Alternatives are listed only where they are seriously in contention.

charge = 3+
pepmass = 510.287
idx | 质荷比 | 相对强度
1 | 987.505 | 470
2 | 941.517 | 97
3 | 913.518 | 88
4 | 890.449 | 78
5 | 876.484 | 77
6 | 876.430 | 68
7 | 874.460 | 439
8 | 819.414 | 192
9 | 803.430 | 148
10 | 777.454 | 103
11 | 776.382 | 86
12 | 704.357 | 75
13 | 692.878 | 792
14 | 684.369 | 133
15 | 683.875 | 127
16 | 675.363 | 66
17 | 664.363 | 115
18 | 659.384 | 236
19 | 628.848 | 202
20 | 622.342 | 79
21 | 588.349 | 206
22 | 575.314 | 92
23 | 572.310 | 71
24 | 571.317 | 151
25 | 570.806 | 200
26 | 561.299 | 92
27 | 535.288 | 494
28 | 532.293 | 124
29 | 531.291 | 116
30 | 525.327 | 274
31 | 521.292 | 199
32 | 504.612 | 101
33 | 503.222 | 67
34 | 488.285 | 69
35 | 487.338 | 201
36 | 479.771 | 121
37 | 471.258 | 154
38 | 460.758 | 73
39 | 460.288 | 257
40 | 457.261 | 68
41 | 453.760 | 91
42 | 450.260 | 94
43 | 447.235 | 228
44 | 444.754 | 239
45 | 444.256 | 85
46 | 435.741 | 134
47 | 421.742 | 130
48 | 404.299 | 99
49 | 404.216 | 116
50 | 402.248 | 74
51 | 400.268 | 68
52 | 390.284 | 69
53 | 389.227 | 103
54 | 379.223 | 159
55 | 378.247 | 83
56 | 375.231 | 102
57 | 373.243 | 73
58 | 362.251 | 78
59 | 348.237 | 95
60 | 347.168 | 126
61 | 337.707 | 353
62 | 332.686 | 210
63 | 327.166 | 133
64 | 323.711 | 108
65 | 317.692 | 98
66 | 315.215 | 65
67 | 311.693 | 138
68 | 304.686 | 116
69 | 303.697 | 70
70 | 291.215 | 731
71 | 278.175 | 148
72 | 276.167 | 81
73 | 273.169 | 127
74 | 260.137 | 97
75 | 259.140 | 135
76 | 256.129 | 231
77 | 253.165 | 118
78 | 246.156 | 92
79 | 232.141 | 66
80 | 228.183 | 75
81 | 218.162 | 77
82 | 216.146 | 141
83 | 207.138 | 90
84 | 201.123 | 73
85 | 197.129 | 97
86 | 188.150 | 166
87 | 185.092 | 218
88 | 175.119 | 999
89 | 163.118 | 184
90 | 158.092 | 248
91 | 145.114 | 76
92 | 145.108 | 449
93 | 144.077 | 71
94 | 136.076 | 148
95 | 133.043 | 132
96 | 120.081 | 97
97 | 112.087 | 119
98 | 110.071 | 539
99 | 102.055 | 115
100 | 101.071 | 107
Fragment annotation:
mz,ion
175.12,y1
535.29,b8 2+
987.51,y9
145.11,intact tag
525.33,b3-NH3
460.29,y4
158.09,y1-NH3
659.38,y6
588.35,y5
628.85,y11 2+
570.81,b9 2+
819.41,y7
471.26,b7 2+
571.32,y5-NH3
311.69,b4-NH3 2+
259.14,y2-NH3
435.74,b6 2+
133.04,immonium C(cam)
273.17,b1
112.09,immonium R-NH3
101.07,immonium Q
504.61,precursor-NH3 3+
941.52,b7
913.52,a7
276.17,y2
890.45,y8
572.31,y10 2+
What it could be:
1) (+144.10)-QLRPAC(+57.02)AQALTR	0.99
Calculated monoisotopic mass: 1527.8426 Da
Explained intensity: 36%
From protein: Mitochondrial Rho GTPase 2 (Rhot2, Q8JZN7)
Species: Mus musculus
Precursor neutral mass: 1527.839 Da
Stretches of unproven order: none

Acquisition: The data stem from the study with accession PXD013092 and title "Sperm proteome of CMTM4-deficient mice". Organism of origin: Mus musculus. Sample conditions: material: sperm; itraq mix: Cmtm4 knockout and wild type. The protease here was trypsin. Spectrometer: Q Exactive.